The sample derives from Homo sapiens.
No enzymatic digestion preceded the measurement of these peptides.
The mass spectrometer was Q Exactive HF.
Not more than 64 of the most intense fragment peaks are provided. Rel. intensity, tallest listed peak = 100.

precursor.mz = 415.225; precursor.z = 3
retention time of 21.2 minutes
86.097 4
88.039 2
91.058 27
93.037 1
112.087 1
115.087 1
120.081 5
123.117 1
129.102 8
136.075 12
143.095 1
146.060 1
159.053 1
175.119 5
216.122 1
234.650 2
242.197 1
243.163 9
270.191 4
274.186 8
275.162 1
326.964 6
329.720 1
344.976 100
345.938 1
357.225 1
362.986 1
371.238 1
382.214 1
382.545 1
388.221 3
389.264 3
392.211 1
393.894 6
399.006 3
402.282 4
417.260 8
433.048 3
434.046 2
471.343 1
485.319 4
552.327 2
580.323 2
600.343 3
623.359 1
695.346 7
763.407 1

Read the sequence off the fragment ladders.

The precursor is at m/z 415.225, its charge is 3+, and its neutral mass is 1242.653 Da.

Beginning at water plus a proton (19.018), read the y ions from the C-terminus:
y1 175.119: +156.101 = R
y2 274.186: +99.067 = V
y3 402.282: +128.096 = K
From the last y ion to the intact peptide (MH+): 841.38 = residues not identified by this step

The b ions, taken from the N-terminus, build up from a proton (1.007):
b2 270.191: +269.184 = a gap that could be L/I + R
b3 417.260: +147.069 = F
b4 580.323: +163.063 = Y
b5 695.346: +115.023 = D

Joining the ladders at b 695.346 and y 402.282: 147.04 = M(+15.99)

The steps fix [269.184]FYDM[+15.9949]KVR, where a mass stands for residues that they leave open.

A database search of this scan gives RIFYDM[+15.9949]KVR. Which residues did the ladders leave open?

- RI: calculated 269.185, observed 269.184
Peptide mass: 1242.654 Da (calculated).

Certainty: 99%
Peak annotations: 175.119 is y1+; 274.186 is y2+; 402.282 is y3+; 275.162 is y4++; 270.191 is b2+; 417.260 is b3+; 580.323 is b4+; 695.346 is b5+; 485.319 is y4-CH4SO+; 243.163 is y4-CH4SO++; 600.343 is y5-CH4SO+; 763.407 is y6-CH4SO+; 242.197 is a2+; 389.264 is a3+; 552.327 is a4+; 393.894 is p-CH4SO+++; 86.097 is L/I immonium; 88.039 is D immonium; 112.087 is R-NH3 immonium; 120.081 is F immonium; 136.075 is Y immonium